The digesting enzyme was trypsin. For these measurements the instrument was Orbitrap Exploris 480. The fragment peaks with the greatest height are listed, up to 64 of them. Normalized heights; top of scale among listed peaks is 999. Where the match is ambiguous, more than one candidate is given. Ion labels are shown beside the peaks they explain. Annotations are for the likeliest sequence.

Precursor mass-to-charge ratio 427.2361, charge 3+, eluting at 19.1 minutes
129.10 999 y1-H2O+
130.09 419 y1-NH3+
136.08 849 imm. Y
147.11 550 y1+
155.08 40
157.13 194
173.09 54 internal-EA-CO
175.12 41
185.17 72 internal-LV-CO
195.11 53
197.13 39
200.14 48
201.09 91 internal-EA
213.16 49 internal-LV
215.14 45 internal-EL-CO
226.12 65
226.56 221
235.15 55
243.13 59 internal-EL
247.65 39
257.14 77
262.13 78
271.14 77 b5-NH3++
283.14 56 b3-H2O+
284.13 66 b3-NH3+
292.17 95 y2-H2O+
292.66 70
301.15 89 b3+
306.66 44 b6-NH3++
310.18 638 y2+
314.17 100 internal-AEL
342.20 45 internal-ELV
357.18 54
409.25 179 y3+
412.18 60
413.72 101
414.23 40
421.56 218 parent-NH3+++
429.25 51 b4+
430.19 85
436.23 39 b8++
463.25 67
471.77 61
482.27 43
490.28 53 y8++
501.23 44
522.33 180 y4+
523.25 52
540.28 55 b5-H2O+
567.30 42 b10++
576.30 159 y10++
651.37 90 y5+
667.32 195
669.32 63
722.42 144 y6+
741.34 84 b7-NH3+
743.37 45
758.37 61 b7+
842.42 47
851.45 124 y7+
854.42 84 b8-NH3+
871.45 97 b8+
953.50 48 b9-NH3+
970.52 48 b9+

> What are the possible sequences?
KGDKEAELVYK
ID confidence: very strong, 99%

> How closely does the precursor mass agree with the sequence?
Calculation gives m/z 427.2346, hence an error of +3.5 ppm.

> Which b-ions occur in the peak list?
b3, b4, b7, b8, b9 and b10.